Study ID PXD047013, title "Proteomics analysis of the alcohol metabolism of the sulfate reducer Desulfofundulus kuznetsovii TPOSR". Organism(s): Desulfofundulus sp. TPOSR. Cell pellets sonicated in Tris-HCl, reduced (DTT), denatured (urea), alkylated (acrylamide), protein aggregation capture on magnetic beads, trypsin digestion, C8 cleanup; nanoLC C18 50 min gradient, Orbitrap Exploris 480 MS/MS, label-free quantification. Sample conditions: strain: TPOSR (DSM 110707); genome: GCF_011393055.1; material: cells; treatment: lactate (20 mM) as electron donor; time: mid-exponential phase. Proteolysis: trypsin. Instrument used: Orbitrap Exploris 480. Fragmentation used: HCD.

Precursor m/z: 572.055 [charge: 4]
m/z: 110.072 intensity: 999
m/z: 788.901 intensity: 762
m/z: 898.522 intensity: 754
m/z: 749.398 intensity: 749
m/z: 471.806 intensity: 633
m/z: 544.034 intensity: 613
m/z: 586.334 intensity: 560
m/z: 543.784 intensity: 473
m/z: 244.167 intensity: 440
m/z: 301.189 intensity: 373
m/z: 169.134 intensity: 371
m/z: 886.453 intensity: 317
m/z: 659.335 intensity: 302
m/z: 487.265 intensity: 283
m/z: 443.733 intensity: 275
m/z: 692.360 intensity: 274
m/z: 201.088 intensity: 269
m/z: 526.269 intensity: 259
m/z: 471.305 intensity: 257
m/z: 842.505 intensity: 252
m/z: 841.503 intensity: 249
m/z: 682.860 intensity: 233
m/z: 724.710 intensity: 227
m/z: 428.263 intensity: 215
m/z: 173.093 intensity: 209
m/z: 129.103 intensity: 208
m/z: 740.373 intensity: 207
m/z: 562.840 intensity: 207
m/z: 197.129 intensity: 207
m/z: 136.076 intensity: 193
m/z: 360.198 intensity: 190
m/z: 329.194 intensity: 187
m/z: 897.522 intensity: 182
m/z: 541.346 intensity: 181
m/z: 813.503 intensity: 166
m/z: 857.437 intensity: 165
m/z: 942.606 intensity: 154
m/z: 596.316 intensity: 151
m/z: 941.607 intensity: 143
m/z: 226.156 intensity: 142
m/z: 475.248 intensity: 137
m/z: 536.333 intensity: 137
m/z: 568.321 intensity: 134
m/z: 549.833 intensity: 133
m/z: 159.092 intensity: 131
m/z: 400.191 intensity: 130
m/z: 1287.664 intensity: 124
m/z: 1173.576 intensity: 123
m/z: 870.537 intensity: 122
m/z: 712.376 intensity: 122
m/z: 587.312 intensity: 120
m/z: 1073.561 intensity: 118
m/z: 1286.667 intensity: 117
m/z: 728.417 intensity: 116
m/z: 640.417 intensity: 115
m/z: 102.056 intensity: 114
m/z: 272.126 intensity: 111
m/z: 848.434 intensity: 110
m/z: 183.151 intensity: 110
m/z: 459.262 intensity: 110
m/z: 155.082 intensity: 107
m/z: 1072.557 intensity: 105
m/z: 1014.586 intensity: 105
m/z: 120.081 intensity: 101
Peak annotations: 487.265 is y4, 586.334 is y5, 749.398 is y6, 886.453 is y7, 443.733 is y7^2+, 682.860 is y11^2+, 740.373 is y12^2+, 788.901 is y13^2+, 526.269 is y13^3+, 857.437 is y14^2+, 659.335 is y16^3+, 692.360 is y17^3+, 724.710 is y18^3+, 543.784 is y18^4+, 1286.667 is b11, 568.321 is y5-18, 848.434 is y14-18^2+, 183.151 is a2, 169.134 is internal PV-28, 197.129 is internal PV, 459.262 is internal PVYV, 110.072 is imm. H, 120.081 is imm. F, 136.076 is imm. Y, 544.034 is y18^4+ M+1, 1287.664 is b11 M+1
Candidate sequences:
#1 LPVYVHPDFFALHYVSQPR (prob. 0.99)
Modified residues: none; Calculated mass: 2284.1793 Da; Explained intensity: 52%; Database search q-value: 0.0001; Observed mass: 2284.191 Da; Stretches of unproven order: Y4-V5, F9-A11, S16-R19